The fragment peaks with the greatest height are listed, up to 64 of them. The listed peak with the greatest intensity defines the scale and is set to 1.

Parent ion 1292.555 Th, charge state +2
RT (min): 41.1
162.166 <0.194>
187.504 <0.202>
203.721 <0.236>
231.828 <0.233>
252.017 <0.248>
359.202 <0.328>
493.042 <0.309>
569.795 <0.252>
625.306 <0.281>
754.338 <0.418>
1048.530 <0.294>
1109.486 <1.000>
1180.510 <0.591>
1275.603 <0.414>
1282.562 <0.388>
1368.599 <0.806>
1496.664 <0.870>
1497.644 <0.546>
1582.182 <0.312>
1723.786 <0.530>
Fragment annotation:
y3+ +SPR 359.202
y5+ +HE 625.306
y6+ +E 754.338
y9+ +PEE 1109.486
y10+ +A 1180.510
y12+ +ST 1368.599
y13+ +Q 1496.664
y15+ +NI 1723.786
First choice: EC(cam)EEEAINIQSTAPEEEHESPR
ID confidence: 90%
Modifications: carbamidomethylation on C2; Formula: C104H162N30O45S; Monoisotopic mass: 2583.1031 Da; Intensity explained: 57%; Bond coverage: 8 of 21; Taxon: Homo sapiens; Order taken from the database: E1-I7, N8-I9, S11-T12, P14-E16, H18-E19, S20-R22

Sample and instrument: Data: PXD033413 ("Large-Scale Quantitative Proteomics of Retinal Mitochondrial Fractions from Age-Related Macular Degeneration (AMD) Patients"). Origin (species): Homo sapiens. Conditions of this sample: material: retinal pigment epithelium, organelle-enriched fraction; clinical group: early AMD (Minnesota Grading System stage 2). Digest: trypsin. Instrument | Orbitrap Fusion Lumos.